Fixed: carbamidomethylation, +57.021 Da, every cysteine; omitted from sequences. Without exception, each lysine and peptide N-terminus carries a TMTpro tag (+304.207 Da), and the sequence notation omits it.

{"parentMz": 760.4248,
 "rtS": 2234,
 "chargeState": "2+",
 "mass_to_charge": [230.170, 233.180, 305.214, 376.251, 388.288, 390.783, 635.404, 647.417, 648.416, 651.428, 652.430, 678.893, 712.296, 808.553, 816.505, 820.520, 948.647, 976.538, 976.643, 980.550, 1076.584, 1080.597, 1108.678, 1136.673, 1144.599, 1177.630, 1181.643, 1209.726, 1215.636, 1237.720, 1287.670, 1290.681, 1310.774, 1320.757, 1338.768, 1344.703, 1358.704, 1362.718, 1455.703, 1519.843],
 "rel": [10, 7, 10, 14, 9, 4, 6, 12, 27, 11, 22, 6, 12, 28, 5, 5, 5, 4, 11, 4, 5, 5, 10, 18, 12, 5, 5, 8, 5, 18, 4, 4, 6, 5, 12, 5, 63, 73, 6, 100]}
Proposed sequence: AKPACTTY (99%)
Elemental formula: C55[13C]14H112N12[15N]4O19S | Monoisotopic mass: 1518.8361 Da | Error: -0.7 ppm | Share of listed intensity explained: 46% | Bonds covered: 6 of 7 | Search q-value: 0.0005 | Source protein: MTOR-associated protein MEAK7 (Meak7, A0ABK0LQB5) | Precursor neutral mass: 1518.835 Da | Stretches of unproven order: P3-A4
Ions assigned:
1519.843 parent+
808.553 b2+
1136.673 b5+
1237.720 b6+
376.251 b1+
1338.768 b7+
1144.599 y7+
712.296 y6+
976.643 b4+
1108.678 a5+
305.214 tag ion
1209.726 a6+
1310.774 a7+
1320.757 b7-H2O+
948.647 a4+

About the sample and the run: Sample organism: Rattus norvegicus. Recorded for this sample: material: hippocampus; time: aged (70 weeks old at start); tmt mix: ethanol gavage and water gavage rats; fraction: 10. Protease for the digest: trypsin. Instrument for these spectra: Q Exactive HF.